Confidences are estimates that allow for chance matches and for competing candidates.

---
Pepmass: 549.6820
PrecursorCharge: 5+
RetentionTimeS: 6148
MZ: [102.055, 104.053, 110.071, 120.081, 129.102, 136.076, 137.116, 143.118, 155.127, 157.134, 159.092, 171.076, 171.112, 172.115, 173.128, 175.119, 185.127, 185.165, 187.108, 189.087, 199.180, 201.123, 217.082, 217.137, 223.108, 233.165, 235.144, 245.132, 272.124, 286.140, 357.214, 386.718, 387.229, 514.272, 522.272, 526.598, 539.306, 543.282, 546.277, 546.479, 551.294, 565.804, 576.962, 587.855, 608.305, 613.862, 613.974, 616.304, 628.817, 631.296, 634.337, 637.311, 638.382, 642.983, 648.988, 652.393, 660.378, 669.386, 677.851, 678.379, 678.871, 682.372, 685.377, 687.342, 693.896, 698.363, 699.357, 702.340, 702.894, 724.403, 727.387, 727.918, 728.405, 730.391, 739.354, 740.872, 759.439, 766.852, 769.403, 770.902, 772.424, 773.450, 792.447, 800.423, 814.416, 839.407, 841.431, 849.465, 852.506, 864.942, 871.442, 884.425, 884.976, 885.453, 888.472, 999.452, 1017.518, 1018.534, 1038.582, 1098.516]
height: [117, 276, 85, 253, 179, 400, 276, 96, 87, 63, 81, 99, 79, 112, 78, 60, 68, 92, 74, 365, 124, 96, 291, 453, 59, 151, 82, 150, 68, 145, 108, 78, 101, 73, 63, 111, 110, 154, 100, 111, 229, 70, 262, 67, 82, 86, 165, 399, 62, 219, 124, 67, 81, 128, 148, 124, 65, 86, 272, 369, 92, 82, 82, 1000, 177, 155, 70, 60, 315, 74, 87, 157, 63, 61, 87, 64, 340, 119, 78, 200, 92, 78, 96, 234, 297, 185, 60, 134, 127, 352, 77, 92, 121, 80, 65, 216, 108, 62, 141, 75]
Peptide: SLRGSDALSETSSVSHIEDLEKVER, almost certain
Elemental formula: C113H190N34O45
Calculated mass: 2743.3624 Da
Explained intensity: 35%
Measured neutral mass: 2743.374 Da
Order taken from the database: S1-L2, R3-D6, S9-E10, L20-E24
Peak annotations:
b7: 687.342
b6: 616.304
y15^2: 864.942
y14^2: 814.416
y11^2: 677.851
y15^3: 576.962
b8: 800.423
y13^2: 770.902
y14^3: 543.282
y17^3: 648.988
y10^2: 634.337
Imm-E: 102.055
parent-17^5 isotope: 546.479
EKV internal: 357.214
y8: 1017.518
y6^2: 387.229
parent-17^5: 546.277
b2: 201.123
y12^2: 727.387
b15^2: 739.354
Imm-H: 110.071
y6: 773.450
a2: 173.128
y7-17: 871.442
b21-18^2: 1098.516
y13^3: 514.272
y9^2: 565.804
b13-18^2: 637.311
y7: 888.472
y1: 175.119

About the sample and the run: This one is from Homo sapiens. Recorded for this sample: material: prostate tissue, FFPE radical prostatectomy; extract: whole cell protein extract, FASP digest; method: super-SILAC spike-in, SAX fractionation, Q Exactive. Protein cleavage by trypsin. How were the ions fragmented? By HCD.